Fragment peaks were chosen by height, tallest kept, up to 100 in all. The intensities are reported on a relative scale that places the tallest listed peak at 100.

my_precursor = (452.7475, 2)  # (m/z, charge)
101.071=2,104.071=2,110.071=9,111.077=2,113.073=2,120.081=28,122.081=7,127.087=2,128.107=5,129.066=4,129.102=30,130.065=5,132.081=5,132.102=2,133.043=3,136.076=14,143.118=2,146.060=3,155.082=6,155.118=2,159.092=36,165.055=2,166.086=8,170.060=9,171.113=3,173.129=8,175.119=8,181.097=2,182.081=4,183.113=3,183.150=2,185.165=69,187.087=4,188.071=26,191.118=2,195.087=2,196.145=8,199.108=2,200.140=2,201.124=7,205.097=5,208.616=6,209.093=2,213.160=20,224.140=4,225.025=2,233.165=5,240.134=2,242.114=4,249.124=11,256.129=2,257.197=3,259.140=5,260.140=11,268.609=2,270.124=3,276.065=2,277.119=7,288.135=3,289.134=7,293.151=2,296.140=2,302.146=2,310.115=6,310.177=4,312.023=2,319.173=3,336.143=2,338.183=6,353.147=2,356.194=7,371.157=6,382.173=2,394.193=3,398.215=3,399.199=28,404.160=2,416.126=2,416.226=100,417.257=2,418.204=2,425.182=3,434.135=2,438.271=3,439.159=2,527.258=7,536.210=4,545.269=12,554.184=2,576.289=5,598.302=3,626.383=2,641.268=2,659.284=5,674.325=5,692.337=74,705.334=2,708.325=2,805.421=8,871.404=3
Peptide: VIFEPGSR
Est. probability: 99%
Elemental formula: C41H65N11O12
Theoretical neutral mass: 903.4814 Da
Precursor mass error: -1.1 ppm
Matched intensity: 53%
Backbone bonds with an ion: 6 of 7
From protein: Probable isocitrate dehydrogenase [NAD] subunit beta, mitochondrial (idhb-1, Q93353)
Taxon: Caenorhabditis elegans
Peptide ends: one end was not made by the enzyme
Peaks accounted for: y1 = 175.119 | y3 = 319.173 | y4 = 416.226 | y4++ = 208.616 | y5 = 545.269 | y6 = 692.337 | y7 = 805.421 | b2 = 213.160 | y3-NH3 = 302.146 | y4-H2O = 398.215 | y4-NH3 = 399.199 | y5-H2O = 527.258 | y6-H2O = 674.325 | a2 = 185.165 | internal PG-CO = 127.087 | internal PG = 155.082 | internal PGS = 242.114 | internal FE-CO = 249.124 | internal FE = 277.119 | internal EPGS = 371.157 | Imm-F = 120.081

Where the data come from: In terms of species, the sample is from Caenorhabditis elegans. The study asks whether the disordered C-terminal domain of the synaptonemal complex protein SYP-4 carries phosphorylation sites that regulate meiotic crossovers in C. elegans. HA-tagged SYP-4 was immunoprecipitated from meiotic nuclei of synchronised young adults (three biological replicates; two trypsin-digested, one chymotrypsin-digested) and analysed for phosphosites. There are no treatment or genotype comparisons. Experimental condition: strain: syp-4::ha(ie29); gfp::cosa-1(meIs8); genotype: HA-tagged SYP-4, GFP-tagged COSA-1; material: meiotic nuclei from germline; time: young adult (48 hours after L1); medium: peptone-enriched nematode growth medium with E. coli OP50; treatment: bait: anti-HA antibody (SYP-4::HA); extract: anti-HA immunoprecipitation, in-gel digestion. The proteins underwent chymotrypsin digestion.